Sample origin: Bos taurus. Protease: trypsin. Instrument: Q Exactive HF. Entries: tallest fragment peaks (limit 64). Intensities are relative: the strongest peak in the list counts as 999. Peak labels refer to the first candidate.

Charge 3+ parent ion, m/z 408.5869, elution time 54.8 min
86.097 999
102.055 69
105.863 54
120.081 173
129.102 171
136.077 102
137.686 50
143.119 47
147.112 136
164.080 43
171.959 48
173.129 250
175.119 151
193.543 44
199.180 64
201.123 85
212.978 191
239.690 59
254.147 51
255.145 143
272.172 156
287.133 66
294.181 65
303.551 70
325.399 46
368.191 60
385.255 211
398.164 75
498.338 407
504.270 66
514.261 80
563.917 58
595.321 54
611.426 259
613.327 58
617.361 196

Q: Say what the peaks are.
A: {"175.119": "y1 +R", "272.172": "y2 +P", "385.255": "y3 +L", "498.338": "y4 +I", "611.426": "y5 +I", "287.133": "b3 +QSA", "514.261": "b6 +GAV", "613.327": "b7 +V", "255.145": "y2-NH3", "398.164": "b5-NH3", "595.321": "b7-H2O", "86.097": "imm. L/I"}

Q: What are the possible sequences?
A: QSAGAVVIILPR
Confidence: 0.99
Next best: none in contention

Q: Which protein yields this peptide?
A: BOS complex subunit NCLN (NCLN, A0AAA9TFI9), residues 103 to 114.

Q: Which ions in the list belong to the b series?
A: b3, b6 and b7.

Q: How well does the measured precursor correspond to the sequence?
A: The theoretical m/z is 408.5872, which gives an error of -0.7 ppm.